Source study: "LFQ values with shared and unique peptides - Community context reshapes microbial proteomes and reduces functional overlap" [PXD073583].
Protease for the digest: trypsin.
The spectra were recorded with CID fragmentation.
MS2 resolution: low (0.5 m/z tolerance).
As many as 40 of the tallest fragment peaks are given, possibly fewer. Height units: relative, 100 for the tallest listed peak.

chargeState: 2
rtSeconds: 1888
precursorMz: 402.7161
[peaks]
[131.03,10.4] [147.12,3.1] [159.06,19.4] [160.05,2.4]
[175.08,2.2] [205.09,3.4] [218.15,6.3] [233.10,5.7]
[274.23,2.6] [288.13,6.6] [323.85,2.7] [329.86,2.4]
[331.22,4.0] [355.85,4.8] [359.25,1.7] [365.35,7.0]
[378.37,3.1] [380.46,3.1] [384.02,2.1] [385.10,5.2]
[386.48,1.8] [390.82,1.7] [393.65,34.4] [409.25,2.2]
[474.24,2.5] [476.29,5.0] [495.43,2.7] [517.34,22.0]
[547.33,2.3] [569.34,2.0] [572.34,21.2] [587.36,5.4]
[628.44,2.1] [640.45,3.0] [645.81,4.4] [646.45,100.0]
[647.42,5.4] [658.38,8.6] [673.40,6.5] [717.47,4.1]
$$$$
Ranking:
1. SAEWLAK 99%
Chemical formula: C37H57N9O11
Calculated mass: 803.4178 Da
Precursor mass error: -0.1 ppm
Backbone bonds with an ion: 6 of 6
Matched peaks: 131.03: a2; 147.12: y1; 218.15: y2; 288.13: b3; 331.22: y3; 393.65: precursor-18^2+; 474.24: b4; 517.34: y4; 569.34: b5-18; 587.36: b5; 628.44: y5-18; 646.45: y5; 647.42: y5 isotope; 658.38: b6; 717.47: y6